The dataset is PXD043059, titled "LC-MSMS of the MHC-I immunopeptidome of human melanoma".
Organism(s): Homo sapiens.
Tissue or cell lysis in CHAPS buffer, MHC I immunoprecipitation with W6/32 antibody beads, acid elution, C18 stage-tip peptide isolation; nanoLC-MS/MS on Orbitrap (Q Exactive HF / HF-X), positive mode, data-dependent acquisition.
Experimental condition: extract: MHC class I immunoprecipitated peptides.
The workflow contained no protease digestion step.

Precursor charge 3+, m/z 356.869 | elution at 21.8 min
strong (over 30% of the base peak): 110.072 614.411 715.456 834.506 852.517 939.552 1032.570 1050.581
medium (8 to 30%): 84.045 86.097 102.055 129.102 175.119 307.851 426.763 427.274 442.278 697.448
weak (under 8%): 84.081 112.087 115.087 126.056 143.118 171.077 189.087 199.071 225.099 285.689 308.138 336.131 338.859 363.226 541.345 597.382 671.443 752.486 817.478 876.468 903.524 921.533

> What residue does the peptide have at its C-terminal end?
Arginine, written R.

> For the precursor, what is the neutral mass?
(m/z − 1.00728) × 3 = 1067.585 Da.

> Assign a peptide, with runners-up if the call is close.
* ESHTGILRR 99%

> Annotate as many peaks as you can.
[(84.05, "imm. E-H2O"), (86.10, "imm. L/I"), (102.06, "a1"), (110.07, "imm. H"), (112.09, "imm. R-NH3"), (175.12, "y1"), (189.09, "a2"), (199.07, "b2-H2O"), (225.10, "internal SH"), (336.13, "b3-H2O"), (426.76, "y7++"), (427.27, "y3-NH3"), (597.38, "y5-NH3"), (614.41, "y5"), (697.45, "y6-H2O"), (715.46, "y6"), (834.51, "y7-H2O"), (852.52, "y7"), (876.47, "b8-H2O"), (921.53, "y8-H2O"), (939.55, "y8")]

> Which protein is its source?
Methionine-R-sulfoxide reductase B2, mitochondrial (MSRB2, Q9Y3D2), residues 124 to 132.

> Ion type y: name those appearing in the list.
y1, y5, y6, y7 and y8.